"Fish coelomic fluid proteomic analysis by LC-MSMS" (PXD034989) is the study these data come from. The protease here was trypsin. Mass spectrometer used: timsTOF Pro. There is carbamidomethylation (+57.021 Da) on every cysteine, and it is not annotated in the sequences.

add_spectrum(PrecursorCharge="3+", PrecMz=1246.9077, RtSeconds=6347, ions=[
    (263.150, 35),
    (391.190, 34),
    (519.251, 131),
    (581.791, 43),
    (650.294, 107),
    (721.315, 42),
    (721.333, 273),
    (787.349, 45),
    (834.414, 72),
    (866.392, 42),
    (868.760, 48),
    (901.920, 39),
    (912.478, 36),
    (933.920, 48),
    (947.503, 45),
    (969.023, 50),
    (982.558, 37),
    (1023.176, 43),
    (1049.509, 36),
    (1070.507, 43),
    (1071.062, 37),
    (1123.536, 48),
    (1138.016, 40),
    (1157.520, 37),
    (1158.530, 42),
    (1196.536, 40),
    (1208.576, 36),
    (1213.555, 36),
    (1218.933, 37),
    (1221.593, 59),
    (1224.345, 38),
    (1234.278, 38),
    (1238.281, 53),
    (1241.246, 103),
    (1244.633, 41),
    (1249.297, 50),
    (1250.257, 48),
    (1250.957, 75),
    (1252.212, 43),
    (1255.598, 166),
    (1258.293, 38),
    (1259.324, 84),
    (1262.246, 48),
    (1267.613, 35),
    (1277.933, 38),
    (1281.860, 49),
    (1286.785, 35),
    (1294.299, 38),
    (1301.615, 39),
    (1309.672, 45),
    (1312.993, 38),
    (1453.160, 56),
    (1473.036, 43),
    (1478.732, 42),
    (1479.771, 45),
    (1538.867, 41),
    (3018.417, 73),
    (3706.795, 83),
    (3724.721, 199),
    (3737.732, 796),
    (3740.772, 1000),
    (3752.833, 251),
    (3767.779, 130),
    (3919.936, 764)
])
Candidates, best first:
  EVGIVIHGEMIGDVAGVESDASM[Oxidation]TAFCLIAMQESR [weak]
  EVGIVIHGEM[Oxidation]IGDVAGVESDASMTAFCLIAMQESR [very weak]
Observed mass: 3737.701 Da
Ions assigned (first sequence): 391.190: y3, 519.251: y4, 650.294: y5, 721.333: y6, 834.414: y7, 947.503: y8, 787.349: y13^2+, 866.392: y15^2+, 1453.160: b28^2+, 3018.417: b29, 1241.246: prec-NH3^3+